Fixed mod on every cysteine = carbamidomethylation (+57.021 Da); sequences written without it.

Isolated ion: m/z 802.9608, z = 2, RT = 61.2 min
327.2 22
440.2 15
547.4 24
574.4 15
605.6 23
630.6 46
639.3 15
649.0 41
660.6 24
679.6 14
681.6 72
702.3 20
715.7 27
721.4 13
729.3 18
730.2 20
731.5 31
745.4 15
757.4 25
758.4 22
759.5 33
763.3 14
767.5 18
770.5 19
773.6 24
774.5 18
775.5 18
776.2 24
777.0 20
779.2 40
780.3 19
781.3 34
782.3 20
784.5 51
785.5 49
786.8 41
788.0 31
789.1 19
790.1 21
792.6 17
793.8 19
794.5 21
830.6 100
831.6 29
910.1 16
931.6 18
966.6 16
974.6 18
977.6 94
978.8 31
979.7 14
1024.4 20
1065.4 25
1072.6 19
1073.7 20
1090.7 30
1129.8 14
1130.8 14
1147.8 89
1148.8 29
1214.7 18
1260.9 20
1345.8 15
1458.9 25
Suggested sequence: NETIGLFGLLRMLK
Confidence: high
Modifications: none | Precursor mass error: -3.1 ppm | Matched intensity: 43% | Backbone bonds with an ion: 12 of 13 | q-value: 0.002 | Cleavage: one end was not made by the enzyme | Order not fixed by the main ion series: N1-E2
Fragment annotation: 547.4: y4; 660.6: y5; 773.6: y6; 830.6: y7; 977.6: y8; 1090.7: y9; 1147.8: y10; 574.4: y10++; 1260.9: y11; 681.6: y12++; 775.5: b7; 1214.7: b11; 1345.8: b12; 1458.9: b13; 730.2: b13++; 1073.7: y9-NH3; 327.2: b3-H2O; 440.2: b4-H2O; 757.4: b7-H2O; 831.6: y7 iso1; 978.8: y8 iso1; 1148.8: y10 iso1

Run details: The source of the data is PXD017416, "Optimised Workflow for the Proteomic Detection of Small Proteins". The sample originates from Bacillus subtilis subsp. subtilis str. 168. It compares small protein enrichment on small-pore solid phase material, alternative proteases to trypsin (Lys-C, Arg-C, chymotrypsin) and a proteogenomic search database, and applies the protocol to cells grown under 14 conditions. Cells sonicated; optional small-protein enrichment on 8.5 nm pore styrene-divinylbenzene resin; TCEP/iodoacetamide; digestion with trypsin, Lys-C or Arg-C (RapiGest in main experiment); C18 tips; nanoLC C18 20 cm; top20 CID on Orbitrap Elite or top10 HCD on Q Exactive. Recorded for this sample: strain: 168 trp+; material: cells (intracellular proteins); extract: Lys-C digest; method: LTQ Orbitrap Elite, CID. enzyme=trypsin. Fragmentation was done with CID. Fragment m/z values are accurate only to about 0.5.